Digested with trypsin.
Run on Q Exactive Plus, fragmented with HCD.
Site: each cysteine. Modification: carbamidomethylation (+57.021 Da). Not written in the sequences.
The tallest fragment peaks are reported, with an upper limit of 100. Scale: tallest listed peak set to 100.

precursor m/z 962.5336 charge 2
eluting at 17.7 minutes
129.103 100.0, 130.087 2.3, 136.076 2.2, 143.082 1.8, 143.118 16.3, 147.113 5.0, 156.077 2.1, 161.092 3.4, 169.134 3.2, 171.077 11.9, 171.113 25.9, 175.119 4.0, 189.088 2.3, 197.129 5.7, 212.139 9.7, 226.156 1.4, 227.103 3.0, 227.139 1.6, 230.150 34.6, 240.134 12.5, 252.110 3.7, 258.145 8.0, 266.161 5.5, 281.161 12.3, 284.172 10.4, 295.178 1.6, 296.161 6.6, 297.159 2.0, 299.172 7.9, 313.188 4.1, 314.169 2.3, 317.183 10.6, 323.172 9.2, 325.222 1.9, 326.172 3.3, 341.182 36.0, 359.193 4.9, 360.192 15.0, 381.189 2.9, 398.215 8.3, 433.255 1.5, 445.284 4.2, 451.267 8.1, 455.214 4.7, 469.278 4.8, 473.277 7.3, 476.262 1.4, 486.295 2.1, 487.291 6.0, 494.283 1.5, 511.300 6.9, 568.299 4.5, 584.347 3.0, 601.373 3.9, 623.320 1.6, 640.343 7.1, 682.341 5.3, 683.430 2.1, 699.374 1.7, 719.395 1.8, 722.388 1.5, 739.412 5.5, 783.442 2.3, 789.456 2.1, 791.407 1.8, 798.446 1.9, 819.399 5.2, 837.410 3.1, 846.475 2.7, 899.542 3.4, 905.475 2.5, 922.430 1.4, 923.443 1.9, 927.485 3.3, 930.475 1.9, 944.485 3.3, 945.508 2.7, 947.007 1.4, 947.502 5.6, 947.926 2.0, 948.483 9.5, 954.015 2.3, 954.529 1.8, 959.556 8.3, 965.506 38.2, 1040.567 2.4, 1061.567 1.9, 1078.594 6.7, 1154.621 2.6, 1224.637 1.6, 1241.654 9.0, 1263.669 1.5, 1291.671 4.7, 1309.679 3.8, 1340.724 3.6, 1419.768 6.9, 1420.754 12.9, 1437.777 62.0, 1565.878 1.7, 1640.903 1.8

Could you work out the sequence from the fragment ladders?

Given a precursor m/z of 962.5336 and a charge of 2+, the neutral mass equals 1923.053 Da.

y ions, from the C-terminus, starting at water plus a proton (19.018):
y1 147.113: +128.095 = K
y2 284.172: +137.059 = H
y3 398.215: +114.043 = N
y4 511.300: +113.085 = L/I
y5 640.343: +129.043 = E
y6 739.412: +99.069 = V
y8 965.506: +226.094 = a gap that may be E + P (this step gives no order)
y9 1078.594: +113.088 = L/I
y10 1241.654: +163.060 = Y
y11 1340.724: +99.070 = V
y12 1437.777: +97.053 = P
y13 1565.878: +128.101 = K
MH+ - last y ion: 358.18 = an unread stretch

We read the b series from the N-terminus, starting from a proton (1.007):
b2 171.113: +170.106 = a gap that may be A + V, or G + L/I (this step gives no order)
b3 258.145: +87.032 = S
b4 359.193: +101.048 = T
b5 487.291: +128.098 = K
b6 584.347: +97.056 = P
b8 846.475: +262.128 = a gap that may be V + Y (this step gives no order)
b9 959.556: +113.081 = L/I
b 1640.903: +681.347 = an unread stretch
Last b -> MH+ - H2O (whole peptide): 265.15 = a gap that may be H + K (this step gives no order)

These singly charged ions give only part of the sequence: [gap 170.106]STKPVYL[gap 226.094]VELNHK. Mass does not tell L from I, so L stands for either.

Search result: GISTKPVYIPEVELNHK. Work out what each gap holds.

170.106 Da is GI, whose residues add up to 170.106.
226.094 Da is PE, whose residues add up to 226.095.
Total: 1923.047 Da calculated, 1923.053 Da from the precursor.

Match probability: 0.99
Peak identities:
  129.103 y1-H2O
  1437.777 y12
  965.506 y8
  341.182 b4-H2O
  230.150 a3
  171.113 b2
  143.118 a2
  360.192 int(PVY)
  1420.754 y12-NH3
  240.134 b3-H2O
  171.077 int(ST-H2O)
  317.183 int(STK)
  284.172 y2
  948.483 y8-NH3
  1241.654 y10
  959.556 b9
  398.215 y3
  258.145 b3
  299.172 int(STK-H2O)
  473.277 int(PVYI)
  640.343 y5
  511.300 y4
  1419.768 y12-H2O
  1078.594 y9
  487.291 b5
  197.129 int(PV)
  947.502 y8-H2O
  266.161 y2-H2O
  739.412 y6
  682.341 int(PEVELN)
  147.113 y1
  359.193 b4
  469.278 b5-H2O
  455.214 int(PEVE)
  568.299 int(PEVEL)
  252.110 int(NH)
  1340.724 y11
  161.092 int(ST-CO)
  326.172 int(PEV)
  169.134 int(PV-CO)
  584.347 b6
  227.103 int(PE)
  381.189 y3-NH3
  846.475 b8
  130.087 y1-NH3
  783.442 y13^2
  954.015 prec-NH3^2
  189.088 int(ST)
  136.076 imm(Y)
  325.222 int(KPV)
  1061.567 y9-NH3
  1640.903 b15
  719.395 y12^2
  1565.878 y13
  699.374 int(PVYIPE)
  623.320 y5-NH3
  1224.637 y10-NH3
  722.388 y6-NH3
  226.156 int(KP)